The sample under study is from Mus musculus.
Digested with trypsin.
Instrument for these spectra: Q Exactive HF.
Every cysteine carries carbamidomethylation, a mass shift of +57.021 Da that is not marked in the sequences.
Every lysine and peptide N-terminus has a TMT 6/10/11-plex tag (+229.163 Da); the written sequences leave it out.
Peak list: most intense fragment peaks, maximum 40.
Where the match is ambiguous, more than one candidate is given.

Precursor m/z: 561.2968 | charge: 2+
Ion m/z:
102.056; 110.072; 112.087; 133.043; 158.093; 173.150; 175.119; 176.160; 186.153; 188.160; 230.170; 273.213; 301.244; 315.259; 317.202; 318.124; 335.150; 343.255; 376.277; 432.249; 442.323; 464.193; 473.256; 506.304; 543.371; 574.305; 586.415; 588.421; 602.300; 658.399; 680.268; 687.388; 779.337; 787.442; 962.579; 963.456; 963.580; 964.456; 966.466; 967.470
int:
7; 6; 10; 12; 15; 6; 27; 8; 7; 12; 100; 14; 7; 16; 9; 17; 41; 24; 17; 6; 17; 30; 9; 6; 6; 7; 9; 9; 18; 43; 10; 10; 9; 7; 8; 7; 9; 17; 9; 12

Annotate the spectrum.
- y1 +R, 175.119
- y2 +C, 335.150
- y3 +E, 464.193
- y5 +TD, 680.268
- y6 +V, 779.337
- b1 +L, 343.255
- b2 +V, 442.323
- b3 +T, 543.371
- b4 +D, 658.399
- b5 +E, 787.442
- y1-NH3, 158.093
- y2-NH3, 318.124
- a1, 315.259
- immonium E, 102.056
- immonium R-NH3, 112.087
- immonium C(cam), 133.043
- whole tag, 230.170

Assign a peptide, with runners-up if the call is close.
LVTDECR
Certainty: 0.99

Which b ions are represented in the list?
b1, b2, b3, b4 and b5.

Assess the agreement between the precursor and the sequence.
The m/z should be 561.2948 in theory, so the error is +3.7 ppm.